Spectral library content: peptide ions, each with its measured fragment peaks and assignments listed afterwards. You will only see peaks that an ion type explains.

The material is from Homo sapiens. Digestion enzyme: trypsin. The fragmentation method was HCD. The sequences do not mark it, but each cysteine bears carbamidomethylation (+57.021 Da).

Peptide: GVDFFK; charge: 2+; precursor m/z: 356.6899
129.103 , 100 <a_2>
556.281 , 66 <y_4>
294.183 , 33 <y_2>
263.104 , 19 <internal-DF>
441.253 , 17 <y_3>
235.109 , 16 <internal-DF-28>
147.114 , 15 <y_1>
157.098 , 15 <b_2>
120.082 , 14 <imm(F)>
130.087 , 6 <y_1-17>
276.173 , 5 <y_2-18>
539.256 , 5 <y_4-17>
538.272 , 3 <y_4-18>
267.150 , 3 <internal-FF-28>
410.174 , 2 <internal-DFF>
272.126 , 2 <b_3>
295.147 , 1 <internal-FF>
Estimated probability: 95%

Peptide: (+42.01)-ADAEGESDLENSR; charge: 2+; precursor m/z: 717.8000
1006.441 , 100 <y_9>
618.321 , 57 <y_5>
820.385 , 56 <y_7>
229.081 , 52 <b_2>
175.118 , 47 <y_1>
300.118 , 35 <b_3>
1135.479 , 28 <y_10>
1206.513 , 27 <y_11>
949.418 , 15 <y_8>
201.086 , 15 <a_2>
211.070 , 12 <b_2-18>
708.788 , 11 <prec-18^2+>
187.071 , 10 <internal-DA>
258.108 , 9 <internal-AEG>
411.151 , 7 <b_4-18>
158.091 , 7 <y_1-17>
282.107 , 7 <b_3-18>
376.193 , 6 <y_3>
262.149 , 6 <y_2>
Estimated probability: 99%